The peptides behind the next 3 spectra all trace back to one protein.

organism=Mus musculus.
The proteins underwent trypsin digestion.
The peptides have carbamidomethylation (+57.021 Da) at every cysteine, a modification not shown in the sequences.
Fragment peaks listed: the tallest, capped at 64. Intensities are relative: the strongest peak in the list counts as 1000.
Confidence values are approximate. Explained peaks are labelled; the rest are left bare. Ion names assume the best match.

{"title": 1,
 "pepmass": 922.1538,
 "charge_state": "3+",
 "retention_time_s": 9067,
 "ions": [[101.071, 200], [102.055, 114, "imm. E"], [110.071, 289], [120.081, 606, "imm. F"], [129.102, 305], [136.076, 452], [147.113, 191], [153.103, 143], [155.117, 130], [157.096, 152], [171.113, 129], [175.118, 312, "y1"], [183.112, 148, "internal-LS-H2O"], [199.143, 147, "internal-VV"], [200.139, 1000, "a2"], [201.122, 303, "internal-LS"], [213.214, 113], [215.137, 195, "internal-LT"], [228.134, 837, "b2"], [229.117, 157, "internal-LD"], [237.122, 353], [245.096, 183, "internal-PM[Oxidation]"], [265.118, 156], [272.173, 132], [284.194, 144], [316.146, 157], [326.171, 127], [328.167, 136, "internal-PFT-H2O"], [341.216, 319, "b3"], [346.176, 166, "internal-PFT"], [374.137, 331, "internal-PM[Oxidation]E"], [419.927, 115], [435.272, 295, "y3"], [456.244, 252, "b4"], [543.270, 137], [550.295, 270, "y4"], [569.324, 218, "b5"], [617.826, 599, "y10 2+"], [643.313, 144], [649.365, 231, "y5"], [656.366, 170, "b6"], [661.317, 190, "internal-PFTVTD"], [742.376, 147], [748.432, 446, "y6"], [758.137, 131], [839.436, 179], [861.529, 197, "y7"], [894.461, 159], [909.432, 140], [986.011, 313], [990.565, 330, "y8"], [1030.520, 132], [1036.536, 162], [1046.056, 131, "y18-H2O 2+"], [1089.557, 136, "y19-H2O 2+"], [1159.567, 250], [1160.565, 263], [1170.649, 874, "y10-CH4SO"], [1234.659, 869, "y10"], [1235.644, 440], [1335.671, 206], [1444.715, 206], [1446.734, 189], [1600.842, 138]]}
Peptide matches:
1. NILDLSPFTVTDLTPM[Oxidation]EIVVDIFR: near certain

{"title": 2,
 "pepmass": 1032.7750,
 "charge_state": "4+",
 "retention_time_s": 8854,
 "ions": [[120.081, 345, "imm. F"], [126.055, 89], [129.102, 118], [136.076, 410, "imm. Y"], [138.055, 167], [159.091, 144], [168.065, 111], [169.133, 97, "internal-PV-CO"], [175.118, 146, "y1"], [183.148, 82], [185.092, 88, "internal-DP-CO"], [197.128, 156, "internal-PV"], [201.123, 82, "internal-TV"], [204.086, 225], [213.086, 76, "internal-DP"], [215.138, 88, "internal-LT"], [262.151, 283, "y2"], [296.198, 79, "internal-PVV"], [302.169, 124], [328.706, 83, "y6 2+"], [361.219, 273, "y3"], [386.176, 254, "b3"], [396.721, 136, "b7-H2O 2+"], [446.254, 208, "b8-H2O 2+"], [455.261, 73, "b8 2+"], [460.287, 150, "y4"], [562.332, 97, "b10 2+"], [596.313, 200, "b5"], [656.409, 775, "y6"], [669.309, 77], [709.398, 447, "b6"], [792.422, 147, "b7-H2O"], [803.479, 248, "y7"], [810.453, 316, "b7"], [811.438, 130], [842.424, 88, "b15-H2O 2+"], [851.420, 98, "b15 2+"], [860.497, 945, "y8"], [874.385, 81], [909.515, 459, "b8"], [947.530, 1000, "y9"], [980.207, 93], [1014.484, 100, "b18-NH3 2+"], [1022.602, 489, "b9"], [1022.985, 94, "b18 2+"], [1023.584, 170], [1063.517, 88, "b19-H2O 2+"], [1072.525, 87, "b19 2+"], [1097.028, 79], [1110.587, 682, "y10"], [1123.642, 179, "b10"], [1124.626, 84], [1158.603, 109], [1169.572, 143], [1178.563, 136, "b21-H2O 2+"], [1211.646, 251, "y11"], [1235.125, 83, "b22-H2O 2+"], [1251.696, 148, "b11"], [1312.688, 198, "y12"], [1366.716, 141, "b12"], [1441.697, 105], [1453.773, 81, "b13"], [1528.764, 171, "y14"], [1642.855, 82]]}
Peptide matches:
1. RNDPLLTVLTQDSM[Oxidation]TVEDVETIISETTYSGFPVVVSR: near certain

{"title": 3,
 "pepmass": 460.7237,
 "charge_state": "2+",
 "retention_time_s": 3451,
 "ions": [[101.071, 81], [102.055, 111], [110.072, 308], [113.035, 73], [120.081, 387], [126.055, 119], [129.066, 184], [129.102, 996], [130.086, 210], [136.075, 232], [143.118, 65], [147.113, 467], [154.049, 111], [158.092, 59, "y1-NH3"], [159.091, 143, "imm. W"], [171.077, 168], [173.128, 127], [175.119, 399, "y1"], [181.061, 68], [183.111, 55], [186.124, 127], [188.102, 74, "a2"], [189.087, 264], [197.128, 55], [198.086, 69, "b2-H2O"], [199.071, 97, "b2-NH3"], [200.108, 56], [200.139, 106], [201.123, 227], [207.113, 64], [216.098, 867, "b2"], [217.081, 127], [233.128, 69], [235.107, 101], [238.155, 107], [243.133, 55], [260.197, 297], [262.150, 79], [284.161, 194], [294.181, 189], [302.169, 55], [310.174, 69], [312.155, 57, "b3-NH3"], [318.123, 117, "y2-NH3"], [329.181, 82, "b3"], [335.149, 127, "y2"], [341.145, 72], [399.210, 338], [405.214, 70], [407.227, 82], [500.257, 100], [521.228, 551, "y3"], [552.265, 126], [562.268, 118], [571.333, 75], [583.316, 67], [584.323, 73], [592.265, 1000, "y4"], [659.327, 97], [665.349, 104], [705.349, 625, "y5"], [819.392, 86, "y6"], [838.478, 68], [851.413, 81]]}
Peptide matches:
1. TNIAWCR: near certain

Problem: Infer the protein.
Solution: H(+)/Cl(-) exchange transporter 5 (Clcn5, Q9WVD4).

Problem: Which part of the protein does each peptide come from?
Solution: TNIAWCR (409-415), RNDPLLTVLTQDSMTVEDVETIISETTYSGFPVVVSR (660-696), NILDLSPFTVTDLTPMEIVVDIFR (751-774).

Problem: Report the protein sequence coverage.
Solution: They account for 68 of the protein's 816 residues (8%).